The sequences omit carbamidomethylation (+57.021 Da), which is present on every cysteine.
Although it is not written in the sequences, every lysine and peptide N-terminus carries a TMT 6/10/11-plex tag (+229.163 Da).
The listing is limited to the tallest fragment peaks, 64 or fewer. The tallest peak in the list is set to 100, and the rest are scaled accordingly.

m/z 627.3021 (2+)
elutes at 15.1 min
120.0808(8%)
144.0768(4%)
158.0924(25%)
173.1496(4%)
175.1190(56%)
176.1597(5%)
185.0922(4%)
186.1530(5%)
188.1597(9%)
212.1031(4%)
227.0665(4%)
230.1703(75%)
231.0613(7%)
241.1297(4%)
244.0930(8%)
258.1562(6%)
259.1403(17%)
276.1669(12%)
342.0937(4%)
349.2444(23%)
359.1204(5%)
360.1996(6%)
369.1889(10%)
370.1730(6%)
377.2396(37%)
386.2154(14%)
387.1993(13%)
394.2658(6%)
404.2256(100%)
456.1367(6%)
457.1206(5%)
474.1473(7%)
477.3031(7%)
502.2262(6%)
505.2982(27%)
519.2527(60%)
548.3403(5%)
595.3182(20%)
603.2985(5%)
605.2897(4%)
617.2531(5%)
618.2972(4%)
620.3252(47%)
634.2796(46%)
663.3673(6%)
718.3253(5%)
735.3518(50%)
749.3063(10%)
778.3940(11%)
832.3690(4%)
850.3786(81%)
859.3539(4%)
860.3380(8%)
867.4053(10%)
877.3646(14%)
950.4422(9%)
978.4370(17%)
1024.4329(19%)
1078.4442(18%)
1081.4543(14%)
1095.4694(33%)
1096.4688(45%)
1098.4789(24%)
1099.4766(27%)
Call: FQDDDQTR, 99%
Modifications: only the fixed ones
Theoretical neutral mass: 1252.5887 Da
Cleavages seen: 7 of 7
Observed mass: 1252.590 Da
Fragment matches: 175.1190 [y1]; 276.1669 [y2]; 404.2256 [y3]; 519.2527 [y4]; 634.2796 [y5]; 749.3063 [y6]; 877.3646 [y7]; 377.2396 [b1]; 505.2982 [b2]; 620.3252 [b3]; 735.3518 [b4]; 850.3786 [b5]; 978.4370 [b6]; 158.0924 [y1-NH3]; 258.1562 [y2-H2O]; 259.1403 [y2-NH3]; 386.2154 [y3-H2O]; 387.1993 [y3-NH3]; 502.2262 [y4-NH3]; 617.2531 [y5-NH3]; 859.3539 [y7-H2O]; 860.3380 [y7-NH3]; 603.2985 [b3-NH3]; 718.3253 [b4-NH3]; 832.3690 [b5-H2O]; 349.2444 [a1]; 477.3031 [a2]; 950.4422 [a6]; 618.2972 [p-H2O++]; 231.0613 [int(DD)]; 244.0930 [int(QD)]; 359.1204 [int(QDD)]; 474.1473 [int(QDDD)]; 120.0808 [imm. F]; 230.1703 [cleaved tag]

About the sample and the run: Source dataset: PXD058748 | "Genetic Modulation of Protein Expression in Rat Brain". Species: Rattus norvegicus. Sample details: material: whole brain. The protease here was trypsin. MS/MS on Orbitrap Fusion, fragmentation by HCD.